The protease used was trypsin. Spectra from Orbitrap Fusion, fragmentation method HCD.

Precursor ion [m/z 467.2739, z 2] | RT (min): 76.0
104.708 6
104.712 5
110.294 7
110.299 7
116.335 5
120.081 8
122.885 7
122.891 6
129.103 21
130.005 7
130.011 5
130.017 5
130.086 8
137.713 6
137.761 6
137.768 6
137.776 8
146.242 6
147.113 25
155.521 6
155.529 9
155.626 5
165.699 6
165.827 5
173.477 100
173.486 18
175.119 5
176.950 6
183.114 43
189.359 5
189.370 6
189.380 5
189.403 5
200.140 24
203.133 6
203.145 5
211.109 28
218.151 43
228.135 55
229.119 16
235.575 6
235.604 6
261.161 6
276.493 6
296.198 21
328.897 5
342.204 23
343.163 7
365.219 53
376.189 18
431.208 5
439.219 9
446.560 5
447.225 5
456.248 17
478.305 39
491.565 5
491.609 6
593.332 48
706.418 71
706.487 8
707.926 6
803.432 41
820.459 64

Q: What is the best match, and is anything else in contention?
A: LNLDLFAK (prob. 0.99)

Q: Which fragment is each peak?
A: y(6) = 706.418; y(7) = 820.459; b(2) = 228.135; y(3) = 365.219; y(5) = 593.332; y(2) = 218.151; y(7)-NH3 = 803.432; y(4) = 478.305; b(2)-NH3 = 211.109; y(1) = 147.113; a(2) = 200.140; internal LDL = 342.204; y(1)-H2O = 129.103; internal DLF = 376.189; b(4) = 456.248; internal LD = 229.119; b(4)-NH3 = 439.219; immonium F = 120.081; y(1)-NH3 = 130.086; internal NLD = 343.163; internal LF = 261.161; internal DLFA = 447.225

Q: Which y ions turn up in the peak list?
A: y1, y2, y3, y4, y5, y6 and y7.

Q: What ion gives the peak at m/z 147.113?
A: The ion y(1) gives the peak at m/z 147.113; it corresponds to the last residue (K), charge 1+.

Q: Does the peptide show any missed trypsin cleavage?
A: No, none.